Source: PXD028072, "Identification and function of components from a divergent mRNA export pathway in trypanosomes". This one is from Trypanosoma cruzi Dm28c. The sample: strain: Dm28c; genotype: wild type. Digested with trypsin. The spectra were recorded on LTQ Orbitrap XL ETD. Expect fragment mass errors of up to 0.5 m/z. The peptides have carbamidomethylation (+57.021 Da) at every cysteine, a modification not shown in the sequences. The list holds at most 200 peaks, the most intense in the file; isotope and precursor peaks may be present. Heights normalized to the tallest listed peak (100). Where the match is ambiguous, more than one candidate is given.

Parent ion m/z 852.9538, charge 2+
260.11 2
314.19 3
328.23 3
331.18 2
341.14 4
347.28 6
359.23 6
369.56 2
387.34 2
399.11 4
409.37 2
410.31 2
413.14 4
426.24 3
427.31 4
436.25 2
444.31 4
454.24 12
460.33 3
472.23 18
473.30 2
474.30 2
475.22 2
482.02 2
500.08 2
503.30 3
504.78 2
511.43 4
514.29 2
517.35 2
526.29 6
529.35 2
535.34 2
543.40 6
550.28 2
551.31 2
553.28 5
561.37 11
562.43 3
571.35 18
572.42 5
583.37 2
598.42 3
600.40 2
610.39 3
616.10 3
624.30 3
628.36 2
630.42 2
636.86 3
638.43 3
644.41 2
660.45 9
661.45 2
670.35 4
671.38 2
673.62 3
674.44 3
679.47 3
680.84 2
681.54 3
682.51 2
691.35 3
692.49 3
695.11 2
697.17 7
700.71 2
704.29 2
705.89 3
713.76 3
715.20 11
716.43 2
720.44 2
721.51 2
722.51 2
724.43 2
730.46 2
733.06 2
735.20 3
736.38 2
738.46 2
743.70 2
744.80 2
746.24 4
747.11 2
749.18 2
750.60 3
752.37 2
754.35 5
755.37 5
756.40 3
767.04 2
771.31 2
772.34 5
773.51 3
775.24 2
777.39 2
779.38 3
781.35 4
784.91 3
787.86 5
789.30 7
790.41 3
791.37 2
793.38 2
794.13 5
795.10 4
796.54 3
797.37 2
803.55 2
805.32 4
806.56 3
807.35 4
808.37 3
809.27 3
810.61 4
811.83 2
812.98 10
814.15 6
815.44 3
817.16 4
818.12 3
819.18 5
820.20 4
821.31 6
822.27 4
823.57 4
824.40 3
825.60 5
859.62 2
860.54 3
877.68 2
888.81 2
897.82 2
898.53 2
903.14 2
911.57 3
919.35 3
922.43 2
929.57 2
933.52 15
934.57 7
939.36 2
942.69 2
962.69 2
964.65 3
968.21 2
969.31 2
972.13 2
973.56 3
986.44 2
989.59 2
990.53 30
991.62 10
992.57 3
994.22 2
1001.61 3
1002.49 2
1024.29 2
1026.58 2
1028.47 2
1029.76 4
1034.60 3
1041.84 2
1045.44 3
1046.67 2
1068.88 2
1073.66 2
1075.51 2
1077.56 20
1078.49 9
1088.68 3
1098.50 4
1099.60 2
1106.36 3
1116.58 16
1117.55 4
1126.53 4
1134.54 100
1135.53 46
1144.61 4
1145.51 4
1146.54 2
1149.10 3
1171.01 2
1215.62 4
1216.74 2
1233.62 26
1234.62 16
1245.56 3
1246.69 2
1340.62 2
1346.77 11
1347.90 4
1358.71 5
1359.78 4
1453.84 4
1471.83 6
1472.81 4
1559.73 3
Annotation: 347.28 is y3+, 460.33 is y4+, 561.37 is y5+, 660.45 is y6+, 933.52 is y9+, 990.53 is y10+, 1077.56 is y11+, 1134.54 is y12+, 1233.62 is y13+, 1346.77 is y14+, 260.11 is b3+, 359.23 is b4+, 472.23 is b5+, 571.35 is b6+, 628.36 is b7+, 715.20 is b8+, 1045.44 is b12+, 1144.61 is b13+, 1245.56 is b14+, 1358.71 is b15+, 1471.83 is b16+, 973.56 is y10-NH3+, 1215.62 is y13-H2O+, 341.14 is b4-H2O+, 454.24 is b5-H2O+, 553.28 is b6-H2O+, 610.39 is b7-H2O+, 754.35 is b9-H2O+, 1126.53 is b13-H2O+, 1453.84 is b16-H2O+, 331.18 is a4+, 1116.58 is y12-H2O+ or a13+, 473.30 is b5+ isotope, 562.43 is y5+ isotope, 572.42 is b6+ isotope, 661.45 is y6+ isotope, 934.57 is y9+ isotope, 991.62 is y10+ isotope, 1078.49 is y11+ isotope, 1135.53 is y12+ isotope, 1216.74 is y13-H2O+ isotope, 1234.62 is y13+ isotope, 1246.69 is b14+ isotope, 1347.90 is y14+ isotope, 1359.78 is b15+ isotope, 1472.81 is b16+ isotope
Leading candidate: SGDVLVGSGSGEVTLLSK
Confidence: 99%
Elemental formula: C72H125N19O28 | Error: -0.6 ppm | Bond coverage: 12 of 17 | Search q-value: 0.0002 | From protein: Cilia- and flagella-associated protein 52 (TCDM_07459, V5BIZ5) | Protein positions: 258-275 | Species: Trypanosoma cruzi | Order not fixed by the main ion series: S1-D3, S10-E12, S17-K18